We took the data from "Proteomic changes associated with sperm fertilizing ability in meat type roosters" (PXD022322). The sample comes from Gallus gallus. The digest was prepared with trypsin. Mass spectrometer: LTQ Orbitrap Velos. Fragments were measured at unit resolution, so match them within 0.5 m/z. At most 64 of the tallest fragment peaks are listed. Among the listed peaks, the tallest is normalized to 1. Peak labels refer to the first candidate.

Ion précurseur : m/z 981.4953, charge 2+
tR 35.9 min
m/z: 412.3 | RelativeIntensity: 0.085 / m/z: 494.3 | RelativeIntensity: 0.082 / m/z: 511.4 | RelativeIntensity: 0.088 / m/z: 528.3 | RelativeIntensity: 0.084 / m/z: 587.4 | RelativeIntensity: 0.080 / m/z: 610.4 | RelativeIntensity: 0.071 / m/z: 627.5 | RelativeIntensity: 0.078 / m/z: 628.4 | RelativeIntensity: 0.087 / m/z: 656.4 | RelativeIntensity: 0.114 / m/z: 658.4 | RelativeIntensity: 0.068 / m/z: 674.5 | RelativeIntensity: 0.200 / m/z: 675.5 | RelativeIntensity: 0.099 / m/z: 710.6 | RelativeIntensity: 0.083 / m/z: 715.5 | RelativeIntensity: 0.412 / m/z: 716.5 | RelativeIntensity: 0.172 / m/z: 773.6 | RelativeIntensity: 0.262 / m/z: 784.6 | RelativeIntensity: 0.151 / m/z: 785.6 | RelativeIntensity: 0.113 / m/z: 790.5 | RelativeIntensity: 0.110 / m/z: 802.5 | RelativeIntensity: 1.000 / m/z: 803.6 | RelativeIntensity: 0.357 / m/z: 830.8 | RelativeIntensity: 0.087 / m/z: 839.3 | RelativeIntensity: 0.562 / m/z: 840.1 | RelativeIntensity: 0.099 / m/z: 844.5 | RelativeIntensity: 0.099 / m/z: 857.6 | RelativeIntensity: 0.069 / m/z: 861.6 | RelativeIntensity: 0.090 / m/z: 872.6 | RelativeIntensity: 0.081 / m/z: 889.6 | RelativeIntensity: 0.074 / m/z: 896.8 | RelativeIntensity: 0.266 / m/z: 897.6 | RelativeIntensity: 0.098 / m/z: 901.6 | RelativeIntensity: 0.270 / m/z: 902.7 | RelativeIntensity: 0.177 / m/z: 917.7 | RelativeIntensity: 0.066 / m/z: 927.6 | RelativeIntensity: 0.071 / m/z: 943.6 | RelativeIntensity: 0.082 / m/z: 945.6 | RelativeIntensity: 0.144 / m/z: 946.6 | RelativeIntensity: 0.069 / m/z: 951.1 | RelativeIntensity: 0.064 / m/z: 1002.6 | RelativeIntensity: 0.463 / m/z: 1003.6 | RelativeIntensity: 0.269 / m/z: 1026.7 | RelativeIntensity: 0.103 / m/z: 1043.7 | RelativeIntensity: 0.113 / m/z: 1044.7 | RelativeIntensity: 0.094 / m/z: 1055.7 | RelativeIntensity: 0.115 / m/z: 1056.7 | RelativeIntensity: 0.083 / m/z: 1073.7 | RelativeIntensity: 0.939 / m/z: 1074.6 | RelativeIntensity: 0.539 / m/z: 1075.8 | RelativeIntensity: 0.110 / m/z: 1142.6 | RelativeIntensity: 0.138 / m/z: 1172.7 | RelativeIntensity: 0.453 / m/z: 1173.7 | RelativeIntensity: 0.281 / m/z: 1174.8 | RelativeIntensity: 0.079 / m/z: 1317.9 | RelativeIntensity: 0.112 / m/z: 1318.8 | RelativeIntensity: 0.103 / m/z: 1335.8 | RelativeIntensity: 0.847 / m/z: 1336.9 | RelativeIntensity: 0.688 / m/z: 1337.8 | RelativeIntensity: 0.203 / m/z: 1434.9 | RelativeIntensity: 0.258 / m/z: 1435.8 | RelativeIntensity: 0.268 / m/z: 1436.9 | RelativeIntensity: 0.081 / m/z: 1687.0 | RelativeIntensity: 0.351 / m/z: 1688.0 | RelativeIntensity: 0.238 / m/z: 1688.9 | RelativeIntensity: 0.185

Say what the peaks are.
715.5 is y6, 802.5 is y7, 901.6 is y8, 1002.6 is y9, 1073.7 is y10, 1172.7 is y11, 1335.8 is y12, 1434.9 is y13, 839.3 is y15++, 896.8 is y16++, 528.3 is b5, 627.5 is b6, 790.5 is b7, 889.6 is b8, 1687.0 is b16, 784.6 is y7-H2O, 1055.7 is y10-H2O, 1317.9 is y12-H2O, 511.4 is b5-NH3, 610.4 is b6-NH3, 872.6 is b8-NH3, 943.6 is b9-NH3, 1043.7 is b10-H2O, 1142.6 is b11-H2O, 861.6 is a8, 716.5 is y6 M+1, 803.6 is y7 M+1, 902.7 is y8 M+1, 1003.6 is y9 M+1, 1044.7 is b10-H2O M+1, 1074.6 is y10 M+1, 1173.7 is y11 M+1, 1336.9 is y12 M+1, 1435.8 is y13 M+1, 1688.0 is b16 M+1

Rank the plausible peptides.
AVDNQVYVATVSPARDEK (confidence 99%)